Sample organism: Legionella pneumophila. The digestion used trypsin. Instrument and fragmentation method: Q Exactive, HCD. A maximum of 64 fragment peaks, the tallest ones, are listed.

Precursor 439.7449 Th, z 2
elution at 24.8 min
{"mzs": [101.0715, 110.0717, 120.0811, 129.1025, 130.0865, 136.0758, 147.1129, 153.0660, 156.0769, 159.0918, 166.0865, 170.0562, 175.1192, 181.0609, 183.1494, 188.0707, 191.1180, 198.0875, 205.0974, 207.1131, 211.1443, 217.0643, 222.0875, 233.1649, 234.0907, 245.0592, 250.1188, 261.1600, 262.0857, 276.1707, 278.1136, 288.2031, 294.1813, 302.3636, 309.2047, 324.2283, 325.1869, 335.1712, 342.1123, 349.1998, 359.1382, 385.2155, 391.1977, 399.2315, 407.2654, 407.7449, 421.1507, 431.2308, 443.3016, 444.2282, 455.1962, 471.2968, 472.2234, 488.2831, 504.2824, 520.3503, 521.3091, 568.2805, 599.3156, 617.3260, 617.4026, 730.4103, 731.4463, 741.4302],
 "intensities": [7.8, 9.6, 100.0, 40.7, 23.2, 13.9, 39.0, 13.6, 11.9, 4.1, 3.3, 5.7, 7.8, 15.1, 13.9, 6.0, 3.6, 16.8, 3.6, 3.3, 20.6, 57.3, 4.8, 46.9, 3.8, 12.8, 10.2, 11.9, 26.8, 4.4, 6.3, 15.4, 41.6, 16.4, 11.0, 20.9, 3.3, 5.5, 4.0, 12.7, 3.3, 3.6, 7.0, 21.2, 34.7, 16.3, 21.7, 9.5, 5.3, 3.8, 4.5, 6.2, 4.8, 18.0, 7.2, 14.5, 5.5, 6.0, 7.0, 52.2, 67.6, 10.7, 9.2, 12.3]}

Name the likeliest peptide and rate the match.
M[Oxidation]NPILFK
P(correct): 0.99

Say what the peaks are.
120.0811 -> imm. F, 129.1025 -> y1-H2O, 130.0865 -> y1-NH3, 147.1129 -> y1, 183.1494 -> internal PI-CO, 198.0875 -> b2-CH4SO, 211.1443 -> internal PI, 233.1649 -> internal LF-CO, 234.0907 -> a2, 245.0592 -> b2-NH3, 261.1600 -> internal LF, 262.0857 -> b2, 276.1707 -> y2-H2O, 294.1813 -> y2, 309.2047 -> y5^2, 324.2283 -> internal PIL, 325.1869 -> internal NPI, 342.1123 -> b3-NH3, 359.1382 -> b3, 407.2654 -> y3, 407.7449 -> p-CH4SO^2, 431.2308 -> p-NH3^2, 444.2282 -> a4, 455.1962 -> b4-NH3, 471.2968 -> internal PILF, 472.2234 -> b4, 520.3503 -> y4, 521.3091 -> b5-CH4SO, 568.2805 -> b5-NH3, 617.4026 -> y5, 731.4463 -> y6

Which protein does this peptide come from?
Thiol:disulfide interchange protein DsbA (dsbA, P50024), residues 106 to 112; it is shared, with other genes numbering 5.